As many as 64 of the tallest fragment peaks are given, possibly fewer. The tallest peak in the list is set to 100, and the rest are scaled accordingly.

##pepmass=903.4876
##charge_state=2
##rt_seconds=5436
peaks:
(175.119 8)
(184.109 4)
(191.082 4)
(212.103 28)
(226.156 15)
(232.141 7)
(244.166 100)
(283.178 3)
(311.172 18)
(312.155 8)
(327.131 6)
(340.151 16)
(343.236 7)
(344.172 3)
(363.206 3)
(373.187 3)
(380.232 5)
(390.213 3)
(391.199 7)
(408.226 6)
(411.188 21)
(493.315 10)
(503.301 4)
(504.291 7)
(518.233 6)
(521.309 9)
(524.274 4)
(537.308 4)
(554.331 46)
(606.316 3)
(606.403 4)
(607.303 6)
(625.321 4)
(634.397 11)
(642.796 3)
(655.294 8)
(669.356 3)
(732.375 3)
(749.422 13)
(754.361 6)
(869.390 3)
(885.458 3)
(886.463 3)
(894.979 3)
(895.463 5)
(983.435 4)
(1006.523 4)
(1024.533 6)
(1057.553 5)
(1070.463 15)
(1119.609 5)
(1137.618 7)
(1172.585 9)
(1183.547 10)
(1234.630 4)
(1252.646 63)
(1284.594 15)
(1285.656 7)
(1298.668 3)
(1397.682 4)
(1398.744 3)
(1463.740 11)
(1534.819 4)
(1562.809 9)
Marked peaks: none
Rank 1: unassigned

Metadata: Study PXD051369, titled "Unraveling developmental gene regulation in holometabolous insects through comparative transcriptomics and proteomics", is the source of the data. The sample originates from Bombyx mori. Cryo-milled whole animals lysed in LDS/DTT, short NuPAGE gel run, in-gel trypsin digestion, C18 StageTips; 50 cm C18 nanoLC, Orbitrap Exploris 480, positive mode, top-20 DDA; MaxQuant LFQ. The sample: material: whole animal; time: pupa, day 3 post-pupation; stage: pupa. Digestion of the proteins employed trypsin. The instrument was Orbitrap Exploris 480, and the fragmentation method was HCD.